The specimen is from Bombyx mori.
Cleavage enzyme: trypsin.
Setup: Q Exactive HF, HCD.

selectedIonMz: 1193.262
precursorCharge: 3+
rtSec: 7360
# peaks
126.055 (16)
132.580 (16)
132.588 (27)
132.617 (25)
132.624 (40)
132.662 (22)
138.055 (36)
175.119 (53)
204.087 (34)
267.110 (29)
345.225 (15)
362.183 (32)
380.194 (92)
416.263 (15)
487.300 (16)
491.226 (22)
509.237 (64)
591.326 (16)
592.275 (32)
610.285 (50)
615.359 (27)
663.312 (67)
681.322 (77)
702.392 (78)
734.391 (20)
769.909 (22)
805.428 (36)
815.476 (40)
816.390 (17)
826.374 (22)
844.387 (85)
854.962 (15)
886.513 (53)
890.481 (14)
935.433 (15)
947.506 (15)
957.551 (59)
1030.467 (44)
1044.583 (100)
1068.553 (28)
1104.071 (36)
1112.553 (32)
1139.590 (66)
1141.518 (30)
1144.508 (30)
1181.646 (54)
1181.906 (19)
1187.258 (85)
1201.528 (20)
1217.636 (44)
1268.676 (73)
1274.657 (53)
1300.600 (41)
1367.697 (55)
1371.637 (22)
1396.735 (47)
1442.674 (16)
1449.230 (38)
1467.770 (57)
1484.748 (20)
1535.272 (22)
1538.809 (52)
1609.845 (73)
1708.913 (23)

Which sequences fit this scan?
EIHETAYWNGVAANQNAVAAAQSHSAAISGAAAAVR
Match probability: 0.99

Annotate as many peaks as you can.
y1 (175.119) | internal HE (267.110) | y3 (345.225) | b3-H2O (362.183) | b3 (380.194) | y4 (416.263) | y5 (487.300) | b4-H2O (491.226) | b4 (509.237) | y13++ (591.326) | b5-H2O (592.275) | b5 (610.285) | y7 (615.359) | b6-H2O (663.312) | b6 (681.322) | y8 (702.392) | y16++ (734.391) | y17++ (769.909) | y18++ (805.428) | y9 (815.476) | a7 (816.390) | b7-H2O (826.374) | b7 (844.387) | y19++ (854.962) | y10 (886.513) | y20++ (890.481) | b17++ (935.433) | y21++ (947.506) | y11 (957.551) | b8 (1030.467) | y12 (1044.583) | y23++ (1068.553) | y24++ (1104.071) | y34+++ (1112.553) | y25++ (1139.590) | b9 (1144.508) | y13 (1181.646) | precursor-H2O+++ (1187.258) | b10 (1201.528) | y27++ (1217.636) | y14 (1268.676) | y28++ (1274.657) | b11 (1300.600) | y29++ (1367.697) | b12 (1371.637) | y15 (1396.735) | b13 (1442.674) | y30++ (1449.230) | y16 (1467.770) | y31++ (1484.748) | y32++ (1535.272) | y17 (1538.809) | y18 (1609.845) | y19 (1708.913)